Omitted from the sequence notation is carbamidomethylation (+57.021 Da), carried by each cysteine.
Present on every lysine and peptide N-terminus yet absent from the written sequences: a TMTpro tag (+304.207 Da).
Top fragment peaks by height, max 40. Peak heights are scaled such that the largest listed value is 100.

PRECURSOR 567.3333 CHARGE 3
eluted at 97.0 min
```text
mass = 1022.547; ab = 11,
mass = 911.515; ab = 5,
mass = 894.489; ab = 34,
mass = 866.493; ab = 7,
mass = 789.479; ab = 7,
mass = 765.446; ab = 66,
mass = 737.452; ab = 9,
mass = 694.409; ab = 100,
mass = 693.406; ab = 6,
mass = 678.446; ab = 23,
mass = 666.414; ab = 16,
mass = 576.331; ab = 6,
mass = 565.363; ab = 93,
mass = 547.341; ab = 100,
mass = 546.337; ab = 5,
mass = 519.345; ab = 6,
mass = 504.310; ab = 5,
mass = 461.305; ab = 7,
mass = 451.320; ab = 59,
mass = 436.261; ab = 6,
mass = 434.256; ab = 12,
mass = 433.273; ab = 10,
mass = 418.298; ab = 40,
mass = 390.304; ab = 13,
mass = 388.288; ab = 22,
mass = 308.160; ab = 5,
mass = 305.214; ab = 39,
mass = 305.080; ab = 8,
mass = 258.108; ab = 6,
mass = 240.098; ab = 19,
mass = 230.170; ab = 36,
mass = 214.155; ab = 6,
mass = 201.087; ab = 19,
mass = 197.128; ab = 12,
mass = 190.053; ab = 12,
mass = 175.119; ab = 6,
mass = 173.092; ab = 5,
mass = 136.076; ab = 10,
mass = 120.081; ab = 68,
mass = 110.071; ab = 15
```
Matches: {"IEFAEQINK": 0.99}
Mods: only the fixed ones
Explained intensity: 79%
Bonds covered: 8 of 8
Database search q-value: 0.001
Species: Homo sapiens
Residues whose order the peaks leave open: none
Peak labels: {"immonium F": 120.08, "internal AE-28": 173.09, "internal AE": 201.09, "internal EQ-18": 240.10, "internal EQ": 258.11, "intact tag": 305.21, "a1": 390.30, "b1": 418.30, "y1": 451.32, "a2": 519.35, "b2": 547.34, "y2": 565.36, "a3": 666.41, "y3": 678.45, "b3": 694.41, "a4": 737.45, "b4": 765.45, "y4-17": 789.48, "a5": 866.49, "b5": 894.49, "b6": 1022.55}

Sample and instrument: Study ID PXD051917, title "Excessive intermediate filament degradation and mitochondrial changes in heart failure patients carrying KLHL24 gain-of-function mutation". The sample material stems from Homo sapiens. Digestion was done with trypsin. These are HCD spectra acquired on Orbitrap Exploris 480.